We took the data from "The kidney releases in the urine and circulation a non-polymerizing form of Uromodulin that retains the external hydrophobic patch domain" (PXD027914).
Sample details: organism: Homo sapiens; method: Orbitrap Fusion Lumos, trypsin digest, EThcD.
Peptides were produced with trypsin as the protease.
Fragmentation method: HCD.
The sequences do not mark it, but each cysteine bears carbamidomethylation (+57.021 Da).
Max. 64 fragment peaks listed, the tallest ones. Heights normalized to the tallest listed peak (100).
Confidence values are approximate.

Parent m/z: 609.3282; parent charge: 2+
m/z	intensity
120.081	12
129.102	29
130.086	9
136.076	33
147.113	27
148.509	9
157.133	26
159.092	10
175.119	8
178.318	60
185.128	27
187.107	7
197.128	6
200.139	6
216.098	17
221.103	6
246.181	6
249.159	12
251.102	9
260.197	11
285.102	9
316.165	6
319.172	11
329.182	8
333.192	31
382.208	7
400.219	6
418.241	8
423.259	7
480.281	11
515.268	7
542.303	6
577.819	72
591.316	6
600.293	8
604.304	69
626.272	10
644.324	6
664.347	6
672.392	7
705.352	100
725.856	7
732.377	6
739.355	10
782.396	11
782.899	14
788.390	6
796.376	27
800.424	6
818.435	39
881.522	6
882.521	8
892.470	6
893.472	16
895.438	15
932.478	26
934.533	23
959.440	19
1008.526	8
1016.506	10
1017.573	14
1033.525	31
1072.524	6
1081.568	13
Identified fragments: 705.352 (y7) | 604.304 (y6) | 818.435 (y8) | 1033.525 (y10) | 185.128 (b2) | 932.478 (y9) | 157.133 (a2) | 782.396 (b8-H2O) | 319.172 (y3) | 1016.506 (y10-NH3) | 329.182 (internal LTN) | 175.119 (y1) | 418.241 (y4) | 382.208 (b4-H2O) | 400.219 (b4)
Likeliest peptide: ALTNLTGEVSGR (0.99)
Chemical formula: C50H88N16O19
Monoisotopic mass: 1216.6412 Da
Mass error: +0.6 ppm
Share of listed intensity explained: 37%
Backbone bonds with an ion: 8 of 11
Precursor neutral mass: 1216.642 Da
Residues the ladder does not order: A1-L2, G7-E8, S10-G11